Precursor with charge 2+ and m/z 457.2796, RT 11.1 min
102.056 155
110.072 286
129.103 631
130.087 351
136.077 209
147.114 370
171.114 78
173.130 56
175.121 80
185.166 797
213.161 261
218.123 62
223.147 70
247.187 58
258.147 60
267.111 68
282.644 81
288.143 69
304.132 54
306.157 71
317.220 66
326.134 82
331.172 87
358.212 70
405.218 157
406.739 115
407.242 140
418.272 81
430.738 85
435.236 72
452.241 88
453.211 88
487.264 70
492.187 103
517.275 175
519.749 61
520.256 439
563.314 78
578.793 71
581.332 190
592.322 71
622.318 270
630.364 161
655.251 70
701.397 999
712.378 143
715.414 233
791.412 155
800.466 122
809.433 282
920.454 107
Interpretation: LVALNQQK
ID confidence: 99%
Mods: none
Precursor neutral mass: 912.545 Da
Residues the ladder does not order: N5-Q7
Explained peaks:
102.056 155 unassigned
110.072 286 unassigned
129.103 631 y1-H2O
130.087 351 y1-NH3
136.077 209 unassigned
147.114 370 y1
171.114 78 unassigned
173.130 56 unassigned
175.121 80 unassigned
185.166 797 a2
213.161 261 b2
218.123 62 unassigned
223.147 70 unassigned
247.187 58 unassigned
258.147 60 y2-NH3
267.111 68 unassigned
282.644 81 unassigned
288.143 69 unassigned
304.132 54 unassigned
306.157 71 unassigned
317.220 66 unassigned
326.134 82 unassigned
331.172 87 unassigned
358.212 70 unassigned
405.218 157 unassigned
406.739 115 unassigned
407.242 140 unassigned
418.272 81 unassigned
430.738 85 unassigned
435.236 72 unassigned
452.241 88 unassigned
453.211 88 unassigned
487.264 70 unassigned
492.187 103 unassigned
517.275 175 y4
519.749 61 unassigned
520.256 439 unassigned
563.314 78 unassigned
578.793 71 unassigned
581.332 190 unassigned
592.322 71 unassigned
622.318 270 unassigned
630.364 161 y5
655.251 70 unassigned
701.397 999 y6
712.378 143 unassigned
715.414 233 unassigned
791.412 155 unassigned
800.466 122 y7
809.433 282 unassigned
920.454 107 unassigned

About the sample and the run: Mid-exponential cells pelleted, sonicated, reduced (DTT), urea-denatured, acrylamide-alkylated, protein aggregation capture on magnetic beads, on-bead trypsin digestion, C8 cleanup; label-free nLC-MS/MS on Orbitrap Exploris 480. Conditions of this sample: material: cells; genotype: wild type; treatment: electron donor: ethanol; dose: 20 mM; medium: sulfate basal medium with cobalt and vitamin B12; time: mid-exponential phase. Proteins were cut into peptides with trypsin. Data were collected with HCD fragmentation on Orbitrap Exploris 480.